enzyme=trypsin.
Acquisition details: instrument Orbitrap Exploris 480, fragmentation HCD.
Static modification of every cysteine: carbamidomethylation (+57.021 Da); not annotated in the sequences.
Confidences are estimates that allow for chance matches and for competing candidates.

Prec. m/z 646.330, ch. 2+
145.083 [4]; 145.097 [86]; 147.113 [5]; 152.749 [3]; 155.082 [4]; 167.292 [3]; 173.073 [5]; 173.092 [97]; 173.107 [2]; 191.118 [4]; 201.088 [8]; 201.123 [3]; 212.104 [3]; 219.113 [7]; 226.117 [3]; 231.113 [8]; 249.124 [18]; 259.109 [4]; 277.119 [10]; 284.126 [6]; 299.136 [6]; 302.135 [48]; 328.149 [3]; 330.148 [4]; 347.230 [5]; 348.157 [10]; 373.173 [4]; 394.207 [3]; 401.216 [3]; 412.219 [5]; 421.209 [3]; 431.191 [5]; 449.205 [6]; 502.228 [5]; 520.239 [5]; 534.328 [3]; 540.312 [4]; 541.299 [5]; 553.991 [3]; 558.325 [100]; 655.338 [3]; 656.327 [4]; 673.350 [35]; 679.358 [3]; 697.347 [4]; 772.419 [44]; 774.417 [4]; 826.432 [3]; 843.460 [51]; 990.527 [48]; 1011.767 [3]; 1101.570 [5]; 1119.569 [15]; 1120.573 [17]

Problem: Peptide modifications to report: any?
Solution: No, there is none to report.

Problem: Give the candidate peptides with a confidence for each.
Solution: TAEFAVDPNSLK - 99%

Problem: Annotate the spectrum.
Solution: y1 = 147.113 | y3 = 347.230 | y5 = 558.325 | y6 = 673.350 | y7 = 772.419 | y8 = 843.460 | y9 = 990.527 | y10 = 1119.569 | b2 = 173.092 | b3 = 302.135 | b4 = 449.205 | b5 = 520.239 | y5-H2O = 540.312 | y5-NH3 = 541.299 | y6-H2O = 655.338 | y6-NH3 = 656.327 | y8-NH3 = 826.432 | b2-H2O = 155.082 | b3-H2O = 284.126 | b4-H2O = 431.191 | b5-H2O = 502.228 | a2 = 145.097 | a4 = 421.209 | internal FA-CO = 191.118 | internal AE = 201.088 | internal SL = 201.123 | internal PN = 212.104 | internal FA = 219.113 | internal EF-CO = 249.124 | internal EF-H2O = 259.109 | internal EF = 277.119 | internal PNS = 299.136 | internal AEF = 348.157 | internal PNSL = 412.219 | y10 13C = 1120.573

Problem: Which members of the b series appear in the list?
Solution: b2, b3, b4 and b5.